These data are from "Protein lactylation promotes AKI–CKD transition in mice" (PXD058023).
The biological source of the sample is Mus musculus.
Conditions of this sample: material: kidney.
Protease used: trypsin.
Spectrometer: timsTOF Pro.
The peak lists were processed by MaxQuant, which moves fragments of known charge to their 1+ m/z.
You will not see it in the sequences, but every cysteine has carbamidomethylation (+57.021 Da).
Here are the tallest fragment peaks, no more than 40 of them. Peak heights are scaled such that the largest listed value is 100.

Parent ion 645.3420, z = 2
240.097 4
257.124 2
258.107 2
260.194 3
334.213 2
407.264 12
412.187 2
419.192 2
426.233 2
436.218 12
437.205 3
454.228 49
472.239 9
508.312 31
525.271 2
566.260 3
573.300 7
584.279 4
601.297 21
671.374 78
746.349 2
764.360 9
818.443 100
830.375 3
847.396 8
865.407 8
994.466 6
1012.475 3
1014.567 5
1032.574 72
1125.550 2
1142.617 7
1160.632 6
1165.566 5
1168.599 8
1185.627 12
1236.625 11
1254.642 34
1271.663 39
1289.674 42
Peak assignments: 818.44 y6, 671.37 y5, 1032.57 y7, 454.23 b3-H2O, 1289.67 parent, 508.31 y4, 601.30 b4-H2O, 407.26 y3, 472.24 b3, 764.36 b5-H2O, 865.41 b6-H2O, 1142.62 y8-H2O, 1160.63 y8, 1014.57 y7-H2O, 240.10 b2-H2O, 1012.48 b7-H2O, 260.19 y2, 258.11 b2, 412.19 FYT internal, 1125.55 b8-H2O, 525.27 K(+86.04)FY internal
Suggested sequence: EQK(+86.04)FYTFLK
Confidence: 90%
Calculated monoisotopic mass: 1288.6703 Da | From protein: Glutathione peroxidase 3 (Gpx3, P46412) | Protein positions: 145-153 | Protein's organism: Mus musculus | Measured neutral mass: 1288.669 Da | Residues whose order the peaks leave open: L8-K9